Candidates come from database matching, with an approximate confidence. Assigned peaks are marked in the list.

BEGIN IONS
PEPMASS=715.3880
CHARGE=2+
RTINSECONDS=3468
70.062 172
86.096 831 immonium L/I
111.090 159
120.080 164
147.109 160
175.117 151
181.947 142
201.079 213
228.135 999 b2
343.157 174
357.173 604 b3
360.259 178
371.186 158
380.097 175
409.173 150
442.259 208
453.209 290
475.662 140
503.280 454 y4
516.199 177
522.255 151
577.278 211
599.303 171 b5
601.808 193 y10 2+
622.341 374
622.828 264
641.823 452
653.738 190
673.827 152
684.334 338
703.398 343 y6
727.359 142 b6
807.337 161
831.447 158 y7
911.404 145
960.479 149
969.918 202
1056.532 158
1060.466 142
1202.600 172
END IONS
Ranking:
  INELEQSINELK, 0.90
Chemical formula: C61H104N16O23
Mass error: +10.8 ppm
Bond coverage: 5 of 11
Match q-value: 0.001
Protein: dolichyl-P-Man:Man5GlcNAc2-PP-dolichol alpha-1,3-mannosyltransferase (L484_009089, W9QUA1)
Precursor neutral mass: 1428.761 Da
Order taken from the database: I1-N2, L4-E5, S7-I8, N9-K12

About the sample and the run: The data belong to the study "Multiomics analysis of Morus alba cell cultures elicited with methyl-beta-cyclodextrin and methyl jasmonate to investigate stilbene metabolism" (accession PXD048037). The sample originates from Morus alba. The sample was digested using trypsin. The instrument in this experiment was 6550 iFunnel Q-TOF LC/MS; ions were fragmented by CID.